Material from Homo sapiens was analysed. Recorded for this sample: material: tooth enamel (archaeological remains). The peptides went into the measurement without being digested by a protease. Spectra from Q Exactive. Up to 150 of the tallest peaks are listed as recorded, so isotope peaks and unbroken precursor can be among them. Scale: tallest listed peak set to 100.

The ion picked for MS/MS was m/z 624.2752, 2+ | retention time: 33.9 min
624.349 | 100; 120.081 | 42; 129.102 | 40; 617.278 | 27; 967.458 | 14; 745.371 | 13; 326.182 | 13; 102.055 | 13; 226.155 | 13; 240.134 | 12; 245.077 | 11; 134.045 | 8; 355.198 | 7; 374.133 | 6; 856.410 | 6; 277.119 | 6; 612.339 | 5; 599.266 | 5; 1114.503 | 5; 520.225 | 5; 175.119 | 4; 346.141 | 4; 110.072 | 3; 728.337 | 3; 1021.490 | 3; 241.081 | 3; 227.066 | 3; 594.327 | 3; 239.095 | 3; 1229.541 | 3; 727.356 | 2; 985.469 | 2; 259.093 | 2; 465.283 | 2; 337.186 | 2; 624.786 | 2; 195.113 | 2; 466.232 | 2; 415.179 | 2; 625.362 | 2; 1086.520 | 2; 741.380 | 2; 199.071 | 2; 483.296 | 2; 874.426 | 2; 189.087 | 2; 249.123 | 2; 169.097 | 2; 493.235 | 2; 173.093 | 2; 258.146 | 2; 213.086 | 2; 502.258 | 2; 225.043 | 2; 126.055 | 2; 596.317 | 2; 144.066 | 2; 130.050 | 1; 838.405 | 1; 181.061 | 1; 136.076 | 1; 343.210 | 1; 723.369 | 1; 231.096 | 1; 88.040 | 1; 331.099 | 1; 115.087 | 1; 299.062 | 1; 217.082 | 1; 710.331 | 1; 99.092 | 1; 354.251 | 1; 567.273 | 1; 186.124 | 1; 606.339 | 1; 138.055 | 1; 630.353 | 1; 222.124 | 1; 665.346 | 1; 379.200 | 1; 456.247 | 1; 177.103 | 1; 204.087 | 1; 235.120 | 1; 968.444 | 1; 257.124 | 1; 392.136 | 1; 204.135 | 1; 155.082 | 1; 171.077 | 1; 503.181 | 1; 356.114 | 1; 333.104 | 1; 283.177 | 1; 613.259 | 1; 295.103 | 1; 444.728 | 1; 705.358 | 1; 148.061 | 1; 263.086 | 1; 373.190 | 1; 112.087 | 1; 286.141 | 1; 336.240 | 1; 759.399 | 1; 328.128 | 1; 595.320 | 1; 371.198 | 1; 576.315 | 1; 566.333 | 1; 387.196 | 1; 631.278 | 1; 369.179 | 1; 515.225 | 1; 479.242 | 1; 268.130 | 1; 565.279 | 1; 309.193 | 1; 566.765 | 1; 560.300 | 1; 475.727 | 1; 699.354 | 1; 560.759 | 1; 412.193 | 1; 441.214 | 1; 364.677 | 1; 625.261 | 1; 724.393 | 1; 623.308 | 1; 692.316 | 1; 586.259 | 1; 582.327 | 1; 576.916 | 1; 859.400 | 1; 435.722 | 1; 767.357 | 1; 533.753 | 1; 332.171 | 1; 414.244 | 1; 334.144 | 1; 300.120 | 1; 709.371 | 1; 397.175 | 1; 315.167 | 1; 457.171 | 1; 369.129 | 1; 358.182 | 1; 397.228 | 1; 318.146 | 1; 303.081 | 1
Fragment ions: 134.045 -> y1 +D, 263.086 -> y2 +E, 392.136 -> y3 +E, 520.225 -> y4 +K, 617.278 -> y5 +P, 745.371 -> y6 +K, 373.190 -> y6^2, 874.426 -> y7 +E, 1021.490 -> y8 +F, 227.066 -> b2 +[Gln->pyro-Glu]-QD, 374.133 -> b3 +F, 503.181 -> b4 +E, 631.278 -> b5 +K, 728.337 -> b6 +P, 856.410 -> b7 +K, 985.469 -> b8 +E, 493.235 -> b8^2, 1114.503 -> b9 +E, 245.077 -> y2-18, 599.266 -> y5-18, 727.356 -> y6-18, 364.677 -> y6-17^2, 613.259 -> b5-18, 838.405 -> b7-18, 967.458 -> b8-18, 968.444 -> b8-17, 199.071 -> a2, 346.141 -> a3, 226.155 -> int KP, 231.096 -> int EE-28, 240.134 -> int EK-18, 241.081 -> int EE-18, 249.123 -> int FE-28, 258.146 -> int EK, 259.093 -> int EE, 277.119 -> int FE, 337.186 -> int EKP-18, 354.251 -> int KPK, 355.198 -> int EKP, 483.296 -> int EKPK, 88.040 -> imm D, 102.055 -> imm E, 120.081 -> imm F
Candidate sequences:
* [Gln->pyro-Glu]-QDFEKPKEED, 99%
PTMs: cyclisation to pyroglutamate on the N-terminus | Calculated monoisotopic mass: 1246.5354 Da | Share of listed intensity explained: 47% | Bond coverage: 8 of 9 | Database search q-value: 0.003 | Protein: Enamelin (ENAM, Q9NRM1) | Observed mass: 1246.536 Da